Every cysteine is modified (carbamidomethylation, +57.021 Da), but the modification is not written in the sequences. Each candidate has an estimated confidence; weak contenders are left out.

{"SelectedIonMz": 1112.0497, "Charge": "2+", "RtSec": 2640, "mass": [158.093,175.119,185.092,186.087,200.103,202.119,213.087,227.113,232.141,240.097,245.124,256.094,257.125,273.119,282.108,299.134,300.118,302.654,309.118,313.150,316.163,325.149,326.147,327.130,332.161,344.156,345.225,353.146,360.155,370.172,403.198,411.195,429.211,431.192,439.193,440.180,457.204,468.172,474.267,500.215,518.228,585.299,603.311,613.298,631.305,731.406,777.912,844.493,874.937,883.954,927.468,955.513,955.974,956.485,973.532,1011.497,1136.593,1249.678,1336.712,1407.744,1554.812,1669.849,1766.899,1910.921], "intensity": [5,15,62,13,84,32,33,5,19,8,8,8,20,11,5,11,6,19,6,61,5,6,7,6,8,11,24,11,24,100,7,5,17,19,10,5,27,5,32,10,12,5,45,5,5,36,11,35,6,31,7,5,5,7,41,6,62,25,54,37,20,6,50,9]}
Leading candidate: (+42.01)-AAQGSPDFASLYELKEELGR, 99%
PTMs: acetylation on the N-terminus; Monoisotopic mass: 2222.0855 Da; Precursor mass error: -0.3 ppm; Intensity explained: 86%; Precursor neutral mass: 2222.085 Da
Ion assignments:
m/z 158.093: y1-NH3
m/z 175.119: y1
m/z 185.092: b2
m/z 186.087: int QG
m/z 200.103: int AQ
m/z 213.087: int PD
m/z 232.141: y2
m/z 257.125: int AQG
m/z 273.119: int QGS
m/z 282.108: int SPD-H2O
m/z 300.118: int SPD
m/z 313.150: b3
m/z 344.156: int AQGS
m/z 345.225: y3
m/z 353.146: b4-NH3
m/z 360.155: int PDF
m/z 370.172: b4
m/z 429.211: a5
m/z 431.192: int PDFA
m/z 439.193: b5-H2O
m/z 440.180: b5-NH3
m/z 457.204: b5
m/z 474.267: y4
m/z 518.228: int PDFAS
m/z 585.299: y5-H2O
m/z 603.311: y5
m/z 631.305: int PDFASL
m/z 731.406: y6
m/z 777.912: y13++
m/z 844.493: y7
m/z 883.954: y15++
m/z 927.468: y16++
m/z 955.513: y8-H2O
m/z 955.974: y17++
m/z 973.532: y8
m/z 1011.497: y18-NH3++
m/z 1136.593: y9
m/z 1249.678: y10
m/z 1336.712: y11
m/z 1407.744: y12
m/z 1554.812: y13
m/z 1669.849: y14
m/z 1766.899: y15

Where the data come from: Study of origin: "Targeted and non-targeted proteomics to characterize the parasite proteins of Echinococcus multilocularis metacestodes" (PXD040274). Material from Echinococcus multilocularis was analysed. Enzyme: trypsin. Tandem mass spectra were obtained by HCD.